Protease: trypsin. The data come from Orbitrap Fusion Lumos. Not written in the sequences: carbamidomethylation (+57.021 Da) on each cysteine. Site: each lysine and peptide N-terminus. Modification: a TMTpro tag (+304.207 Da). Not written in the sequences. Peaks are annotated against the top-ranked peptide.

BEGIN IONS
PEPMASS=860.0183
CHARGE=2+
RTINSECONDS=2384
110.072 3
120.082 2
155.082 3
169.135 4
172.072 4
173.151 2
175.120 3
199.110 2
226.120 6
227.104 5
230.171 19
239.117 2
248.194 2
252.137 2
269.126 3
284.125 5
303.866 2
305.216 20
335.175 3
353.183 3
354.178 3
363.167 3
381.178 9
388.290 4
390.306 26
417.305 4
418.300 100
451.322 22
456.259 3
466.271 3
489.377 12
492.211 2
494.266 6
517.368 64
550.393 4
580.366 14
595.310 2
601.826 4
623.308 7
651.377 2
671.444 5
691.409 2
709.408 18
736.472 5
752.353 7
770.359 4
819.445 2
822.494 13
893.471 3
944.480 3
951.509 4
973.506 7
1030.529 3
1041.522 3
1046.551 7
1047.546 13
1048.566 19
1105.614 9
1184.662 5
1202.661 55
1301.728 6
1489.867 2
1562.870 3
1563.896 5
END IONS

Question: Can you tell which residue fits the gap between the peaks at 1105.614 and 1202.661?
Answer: The residue mass of proline (P) is 97.053, which matches the gap of 97.047.

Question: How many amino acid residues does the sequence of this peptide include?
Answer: Peptide length = 10 residues.

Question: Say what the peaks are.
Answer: 451.322 y1 +K; 580.366 y2 +E; 709.408 y3 +E; 822.494 y4 +L; 1105.614 y7 +GPE; 1202.661 y8 +P; 1301.728 y9 +V; 651.377 y9(2+); 418.300 b1 +L; 517.368 b2 +V; 671.444 b4 +PG; 1184.662 y8-H2O; 390.306 a1; 489.377 a2; 155.082 internal PG; 199.110 internal PE-CO; 227.104 internal PE; 252.137 internal PGP; 284.125 internal GPE; 381.178 internal PGPE; 494.266 internal PGPEL; 623.308 internal PGPELE; 305.216 intact tag

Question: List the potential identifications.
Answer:
- LVPGPELEEK: 0.99

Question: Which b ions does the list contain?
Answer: b1, b2 and b4.

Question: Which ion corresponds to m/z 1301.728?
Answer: For m/z 1301.728, the assignment is y9: the last 9 residues (VPGPELEEK), charge 1+.

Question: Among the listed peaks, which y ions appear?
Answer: y1, y2, y3, y4, y7, y8 and y9.